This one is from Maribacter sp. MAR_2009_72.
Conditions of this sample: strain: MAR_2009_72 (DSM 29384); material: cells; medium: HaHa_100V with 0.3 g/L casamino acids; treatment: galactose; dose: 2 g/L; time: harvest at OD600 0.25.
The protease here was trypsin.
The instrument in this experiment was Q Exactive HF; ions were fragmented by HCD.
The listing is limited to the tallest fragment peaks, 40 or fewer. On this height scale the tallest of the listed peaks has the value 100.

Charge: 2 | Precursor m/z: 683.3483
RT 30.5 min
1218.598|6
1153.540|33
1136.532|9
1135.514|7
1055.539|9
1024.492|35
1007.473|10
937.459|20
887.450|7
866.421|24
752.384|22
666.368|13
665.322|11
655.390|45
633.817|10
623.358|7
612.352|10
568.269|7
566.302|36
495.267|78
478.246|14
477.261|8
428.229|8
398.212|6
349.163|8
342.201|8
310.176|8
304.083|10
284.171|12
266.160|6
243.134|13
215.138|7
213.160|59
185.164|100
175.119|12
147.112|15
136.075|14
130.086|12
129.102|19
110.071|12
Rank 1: VLESANWAPNHK
Conf.: 0.99
Alternative assignments: none in contention
Mods: none; Elemental formula: C61H92N18O18; Theoretical neutral mass: 1364.6837 Da; Intensity explained: 76%; Bonds covered: 11 of 11; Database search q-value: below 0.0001
Peak labels:
1218.598|6 "none"
1153.540|33 "y10"
1136.532|9 "none"
1135.514|7 "y10-H2O"
1055.539|9 "none"
1024.492|35 "y9"
1007.473|10 "y9-NH3"
937.459|20 "y8"
887.450|7 "none"
866.421|24 "y7"
752.384|22 "y6"
666.368|13 "none"
665.322|11 "none"
655.390|45 "none"
633.817|10 "y11^2"
623.358|7 "none"
612.352|10 "none"
568.269|7 "y10-H2O^2"
566.302|36 "y5"
495.267|78 "y4"
478.246|14 "y4-NH3"
477.261|8 "none"
428.229|8 "none"
398.212|6 "y3"
349.163|8 "int(PNH)"
342.201|8 "b3"
310.176|8 "none"
304.083|10 "none"
284.171|12 "y2"
266.160|6 "y2-H2O"
243.134|13 "int(LE)"
215.138|7 "int(LE-CO)"
213.160|59 "b2"
185.164|100 "a2"
175.119|12 "none"
147.112|15 "y1"
136.075|14 "none"
130.086|12 "y1-NH3"
129.102|19 "y1-H2O"
110.071|12 "imm(H)"